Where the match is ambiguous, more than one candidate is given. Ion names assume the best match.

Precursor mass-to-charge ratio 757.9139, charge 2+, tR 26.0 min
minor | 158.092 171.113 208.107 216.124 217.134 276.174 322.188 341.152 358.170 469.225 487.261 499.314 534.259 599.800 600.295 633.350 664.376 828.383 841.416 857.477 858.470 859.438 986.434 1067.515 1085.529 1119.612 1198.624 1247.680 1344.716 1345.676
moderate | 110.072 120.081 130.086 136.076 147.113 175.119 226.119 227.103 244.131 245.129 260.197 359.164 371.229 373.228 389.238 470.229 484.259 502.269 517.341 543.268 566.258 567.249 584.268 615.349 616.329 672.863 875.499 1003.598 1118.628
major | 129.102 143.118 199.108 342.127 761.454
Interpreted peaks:
143.12 → a2+
129.10 → y1-H2O+
761.45 → y6+
342.13 → int. PED
147.11 → y1+
260.20 → y2+
120.08 → imm F
584.27 → int. PEDKN
470.23 → int. PEDK
672.86 → y11++
371.23 → y3-H2O+
130.09 → y1-NH3+
502.27 → int. PFKE
615.35 → int. PFKEL
875.50 → y7+
517.34 → y4+
1003.60 → y8+
1118.63 → y9+
389.24 → y3+
1344.72 → y11+
857.48 → y7-H2O+
858.47 → y7-NH3+
171.11 → b2+
358.17 → int. DKN
1247.68 → y10+
Best match: GIPEDKNPFKELK
ID confidence: 99%
Not ruled out: none close
PTMs: none; Calculated monoisotopic mass: 1513.8140 Da; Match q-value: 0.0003; Source protein: Guanine nucleotide-binding protein G(T) subunit gamma-T1 (Gngt1, Q61012); Residues whose order the peaks leave open: G1-I2, P8-F9

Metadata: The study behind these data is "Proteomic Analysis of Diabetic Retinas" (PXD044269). Material from Mus musculus was analysed. Sample details: strain: C57BL/6J; material: retina; extract: global proteome (no glycan enrichment). The peptides come from proteins digested with trypsin. The measurements used LTQ Orbitrap Velos as the mass spectrometer and HCD for fragmentation.